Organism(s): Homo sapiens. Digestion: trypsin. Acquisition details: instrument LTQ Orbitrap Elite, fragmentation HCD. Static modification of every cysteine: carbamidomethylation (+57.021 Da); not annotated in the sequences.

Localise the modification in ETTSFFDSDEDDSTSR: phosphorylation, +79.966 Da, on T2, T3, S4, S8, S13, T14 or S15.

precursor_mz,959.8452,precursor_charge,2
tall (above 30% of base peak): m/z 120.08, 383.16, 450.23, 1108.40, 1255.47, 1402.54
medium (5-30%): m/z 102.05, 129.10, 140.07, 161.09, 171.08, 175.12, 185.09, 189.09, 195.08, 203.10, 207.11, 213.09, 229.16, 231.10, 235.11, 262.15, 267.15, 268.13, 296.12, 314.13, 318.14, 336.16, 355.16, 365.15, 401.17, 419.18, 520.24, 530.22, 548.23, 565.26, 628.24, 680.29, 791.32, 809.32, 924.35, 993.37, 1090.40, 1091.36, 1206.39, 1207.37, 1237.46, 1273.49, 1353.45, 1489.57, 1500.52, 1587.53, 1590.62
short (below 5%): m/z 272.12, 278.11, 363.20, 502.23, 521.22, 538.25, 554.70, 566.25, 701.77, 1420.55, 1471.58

y9 at 1091.36, y10 at 1206.39 and y11 at 1353.45 can be explained by S8 but not by S4. Compatible with y9 at 1091.36, y10 at 1206.39 and y11 at 1353.45: S8. Not compatible: T3. y4 at 450.23, y5 at 565.26 and y7 at 809.32 will fit S8 but will not fit S13. Modified at S8: ETTSFFDS[+79.9663]DEDDSTSR.

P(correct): 99%
Matched peaks: 102.05 = a1; 120.08 = F immonium; 161.09 = internal-TS-CO; 171.08 = internal-TS-H2O; 175.12 = y1; 189.09 = internal-TS; 203.10 = a2; 207.11 = internal-SF-CO; 213.09 = b2-H2O; 231.10 = b2; 235.11 = internal-SF; 262.15 = y2; 314.13 = b3-H2O; 318.14 = internal-TSF-H2O; 336.16 = internal-TSF; 363.20 = y3; 401.17 = b4-H2O; 419.18 = b4; 450.23 = y4; 538.25 = a5; 548.23 = b5-H2O; 554.70 = y10-H3PO4++; 565.26 = y5; 566.25 = b5; 628.24 = y11-H3PO4++; 680.29 = y6; 701.77 = y12-H3PO4++; 791.32 = y7-H2O; 809.32 = y7; 924.35 = y8; 993.37 = y9-H3PO4; 1091.36 = y9; 1108.40 = y10-H3PO4; 1206.39 = y10; 1255.47 = y11-H3PO4; 1353.45 = y11; 1402.54 = y12-H3PO4; 1489.57 = y13-H3PO4; 1500.52 = y12; 1587.53 = y13; 1590.62 = y14-H3PO4